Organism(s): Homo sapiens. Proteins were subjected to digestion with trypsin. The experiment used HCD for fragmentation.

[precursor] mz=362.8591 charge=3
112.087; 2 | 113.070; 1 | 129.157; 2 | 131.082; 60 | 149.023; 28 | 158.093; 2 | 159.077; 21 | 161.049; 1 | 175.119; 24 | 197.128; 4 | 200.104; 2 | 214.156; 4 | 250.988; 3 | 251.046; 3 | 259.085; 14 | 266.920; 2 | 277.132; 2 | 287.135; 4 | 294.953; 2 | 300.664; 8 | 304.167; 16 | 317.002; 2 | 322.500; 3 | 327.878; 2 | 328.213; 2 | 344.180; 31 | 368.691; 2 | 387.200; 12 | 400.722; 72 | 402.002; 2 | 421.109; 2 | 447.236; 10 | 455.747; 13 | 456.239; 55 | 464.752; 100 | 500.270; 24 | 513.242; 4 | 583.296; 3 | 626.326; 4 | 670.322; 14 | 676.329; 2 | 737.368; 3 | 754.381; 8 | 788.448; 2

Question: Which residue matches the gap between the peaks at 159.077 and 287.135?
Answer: The residue mass of glutamine (Q) is 128.059, which matches the gap of 128.058.

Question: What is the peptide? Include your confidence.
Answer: SAQLSGRPDR (confidence 99%)

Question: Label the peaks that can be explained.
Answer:
464.752: y8^2+
400.722: y7^2+
131.082: a2
456.239: y8-17^2+
344.180: y6^2+
500.270: y9^2+
175.119: y1
159.077: b2
670.322: y6-17
455.747: y8-18^2+
387.200: y3
300.664: y5^2+
287.135: b3
583.296: y5-17
200.104: int(AQ)
158.093: y1-17
112.087: imm. R-17

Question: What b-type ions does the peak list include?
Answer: b2 and b3.

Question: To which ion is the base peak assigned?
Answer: For m/z 464.752, the assignment is y8^2+: the last 8 residues (QLSGRPDR), charge 2+.